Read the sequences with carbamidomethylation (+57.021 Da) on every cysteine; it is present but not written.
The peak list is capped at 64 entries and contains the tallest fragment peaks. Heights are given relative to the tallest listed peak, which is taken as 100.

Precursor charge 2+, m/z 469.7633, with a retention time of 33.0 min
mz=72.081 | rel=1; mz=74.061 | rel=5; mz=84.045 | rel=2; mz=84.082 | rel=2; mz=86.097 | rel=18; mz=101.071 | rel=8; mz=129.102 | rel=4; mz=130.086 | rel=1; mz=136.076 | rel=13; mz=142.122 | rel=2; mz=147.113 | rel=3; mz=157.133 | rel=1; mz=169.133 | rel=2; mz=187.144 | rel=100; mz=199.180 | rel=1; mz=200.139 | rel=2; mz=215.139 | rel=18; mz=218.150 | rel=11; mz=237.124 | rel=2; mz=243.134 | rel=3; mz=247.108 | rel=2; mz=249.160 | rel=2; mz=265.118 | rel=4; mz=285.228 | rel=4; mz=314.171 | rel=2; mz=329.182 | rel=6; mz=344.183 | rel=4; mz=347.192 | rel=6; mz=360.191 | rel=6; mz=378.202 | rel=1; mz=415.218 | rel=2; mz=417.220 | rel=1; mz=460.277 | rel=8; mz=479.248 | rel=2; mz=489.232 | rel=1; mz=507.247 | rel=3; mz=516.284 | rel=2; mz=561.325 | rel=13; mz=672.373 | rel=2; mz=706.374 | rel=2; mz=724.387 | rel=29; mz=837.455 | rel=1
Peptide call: TLYTLEAK
Confidence: very high
Calculated monoisotopic mass: 937.5120 Da
Error: -0.0 ppm
Share of listed intensity explained: 91%
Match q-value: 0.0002
Organism: Candida albicans
Fragment assignments:
mz=72.081 | rel=1 | assignment=none; mz=74.061 | rel=5 | assignment=a1; mz=84.045 | rel=2 | assignment=E-18 immonium; mz=84.082 | rel=2 | assignment=K-17 immonium; mz=86.097 | rel=18 | assignment=L/I immonium; mz=101.071 | rel=8 | assignment=none; mz=129.102 | rel=4 | assignment=y1-18; mz=130.086 | rel=1 | assignment=y1-17; mz=136.076 | rel=13 | assignment=Y immonium; mz=142.122 | rel=2 | assignment=none; mz=147.113 | rel=3 | assignment=y1; mz=157.133 | rel=1 | assignment=none; mz=169.133 | rel=2 | assignment=none; mz=187.144 | rel=100 | assignment=a2; mz=199.180 | rel=1 | assignment=none; mz=200.139 | rel=2 | assignment=y2-18; mz=215.139 | rel=18 | assignment=b2; mz=218.150 | rel=11 | assignment=y2; mz=237.124 | rel=2 | assignment=internal YT-28; mz=243.134 | rel=3 | assignment=internal LE; mz=247.108 | rel=2 | assignment=internal YT-18; mz=249.160 | rel=2 | assignment=none; mz=265.118 | rel=4 | assignment=internal YT; mz=285.228 | rel=4 | assignment=none; mz=314.171 | rel=2 | assignment=internal LEA; mz=329.182 | rel=6 | assignment=y3-18; mz=344.183 | rel=4 | assignment=internal TLE; mz=347.192 | rel=6 | assignment=y3; mz=360.191 | rel=6 | assignment=b3-18; mz=378.202 | rel=1 | assignment=b3; mz=415.218 | rel=2 | assignment=internal TLEA; mz=417.220 | rel=1 | assignment=none; mz=460.277 | rel=8 | assignment=y4; mz=479.248 | rel=2 | assignment=b4; mz=489.232 | rel=1 | assignment=none; mz=507.247 | rel=3 | assignment=internal YTLE; mz=516.284 | rel=2 | assignment=none; mz=561.325 | rel=13 | assignment=y5; mz=672.373 | rel=2 | assignment=none; mz=706.374 | rel=2 | assignment=y6-18; mz=724.387 | rel=29 | assignment=y6; mz=837.455 | rel=1 | assignment=none

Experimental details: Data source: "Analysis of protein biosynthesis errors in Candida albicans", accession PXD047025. Sample origin: Candida albicans. Protein digestion was performed with trypsin. Instrument of acquisition: Q Exactive.